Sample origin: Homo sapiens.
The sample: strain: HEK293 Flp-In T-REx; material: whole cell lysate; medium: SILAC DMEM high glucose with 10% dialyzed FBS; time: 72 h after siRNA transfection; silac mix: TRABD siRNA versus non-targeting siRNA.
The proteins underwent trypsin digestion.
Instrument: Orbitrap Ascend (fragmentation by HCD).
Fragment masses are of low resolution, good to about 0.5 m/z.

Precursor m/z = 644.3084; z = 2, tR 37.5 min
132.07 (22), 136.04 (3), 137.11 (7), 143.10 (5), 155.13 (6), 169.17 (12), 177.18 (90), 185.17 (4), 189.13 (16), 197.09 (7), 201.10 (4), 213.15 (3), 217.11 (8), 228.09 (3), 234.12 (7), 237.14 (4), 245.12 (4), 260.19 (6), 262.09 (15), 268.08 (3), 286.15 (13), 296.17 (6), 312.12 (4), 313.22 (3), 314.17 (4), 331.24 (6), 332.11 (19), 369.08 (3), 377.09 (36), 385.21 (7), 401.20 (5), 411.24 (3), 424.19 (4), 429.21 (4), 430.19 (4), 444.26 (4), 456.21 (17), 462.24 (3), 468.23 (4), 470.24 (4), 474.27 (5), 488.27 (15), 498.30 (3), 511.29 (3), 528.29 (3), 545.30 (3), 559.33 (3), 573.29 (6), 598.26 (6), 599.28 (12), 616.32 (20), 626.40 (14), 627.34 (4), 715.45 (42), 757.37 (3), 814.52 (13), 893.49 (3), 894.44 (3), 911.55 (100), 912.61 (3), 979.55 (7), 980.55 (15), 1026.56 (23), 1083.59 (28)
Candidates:
#1 FNDPVVQADM[Oxidation]K[Label:13C(6)15N(2)] (firm)
Mods: oxidation on M10 and a heavy SILAC label on K11 | Mass error: -2.6 ppm | Matched intensity: 48% | Backbone bonds with an ion: 7 of 10 | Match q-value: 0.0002 | Species: Homo sapiens | Residues whose order the peaks leave open: F1-N2, A8-M10
Annotation: {"y1-H2O": 137.11, "y1": 155.13, "a2": 234.12, "b2-NH3": 245.12, "b2": 262.09, "b3": 377.09, "b4-H2O": 456.21, "y4-H2O": 470.24, "b4": 474.27, "y4": 488.27, "a5": 545.30, "b5": 573.29, "y5-H2O": 598.26, "y5-NH3": 599.28, "y5": 616.32, "y6": 715.45, "y7": 814.52, "y8-H2O": 893.49, "y8": 911.55, "y8 isotope": 912.61, "y9": 1026.56}